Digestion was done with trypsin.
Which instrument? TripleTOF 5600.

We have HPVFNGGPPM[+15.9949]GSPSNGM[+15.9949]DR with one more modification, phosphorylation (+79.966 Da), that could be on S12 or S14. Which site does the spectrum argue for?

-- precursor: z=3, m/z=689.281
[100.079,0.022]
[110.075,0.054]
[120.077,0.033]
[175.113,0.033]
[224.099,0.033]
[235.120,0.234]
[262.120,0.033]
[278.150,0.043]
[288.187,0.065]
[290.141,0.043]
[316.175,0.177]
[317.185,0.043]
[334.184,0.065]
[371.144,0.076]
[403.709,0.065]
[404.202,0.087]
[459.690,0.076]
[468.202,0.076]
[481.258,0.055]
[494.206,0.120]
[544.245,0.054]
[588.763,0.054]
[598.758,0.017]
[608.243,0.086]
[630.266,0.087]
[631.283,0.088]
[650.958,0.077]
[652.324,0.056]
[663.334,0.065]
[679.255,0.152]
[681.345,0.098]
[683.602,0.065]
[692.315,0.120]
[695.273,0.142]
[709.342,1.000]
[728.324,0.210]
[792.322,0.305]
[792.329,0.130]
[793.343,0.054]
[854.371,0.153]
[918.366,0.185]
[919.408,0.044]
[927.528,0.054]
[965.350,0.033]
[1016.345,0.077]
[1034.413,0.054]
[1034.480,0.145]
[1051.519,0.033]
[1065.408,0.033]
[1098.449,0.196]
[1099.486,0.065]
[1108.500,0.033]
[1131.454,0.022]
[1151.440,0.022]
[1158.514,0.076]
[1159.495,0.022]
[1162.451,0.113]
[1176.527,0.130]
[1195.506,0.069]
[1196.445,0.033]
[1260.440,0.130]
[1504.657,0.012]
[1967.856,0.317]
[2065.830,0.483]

The modified site is S12, giving HPVFNGGPPM[+15.9949]GS[+79.9663]PSNGM[+15.9949]DR. The evidence from y6 at 695.273 and y7 at 792.329 fits S12 and not S14.

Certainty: 99%
Fragment matches:
235.12: b2
262.12: int(FN)
290.14: y2
316.18: b3-H2O
334.18: b3
403.71: b8++
459.69: y9-H3PO4++
481.26: b4
494.21: y4
544.25: y5-CH4SO
588.76: b12-H3PO4++
608.24: y5
630.27: y12-H3PO4++
631.28: y6-CH4SO
652.32: b6
679.26: y12++
681.35: a7
683.60: p-NH3+++
692.32: b7-NH3
695.27: y6
709.34: b7
792.33: y7
918.37: y9-H3PO4
1016.35: y9
1065.41: y10-H3PO4
1162.45: y11-H3PO4
1176.53: b12-H3PO4
1196.45: y11-CH4SO
1260.44: y11
2065.83: p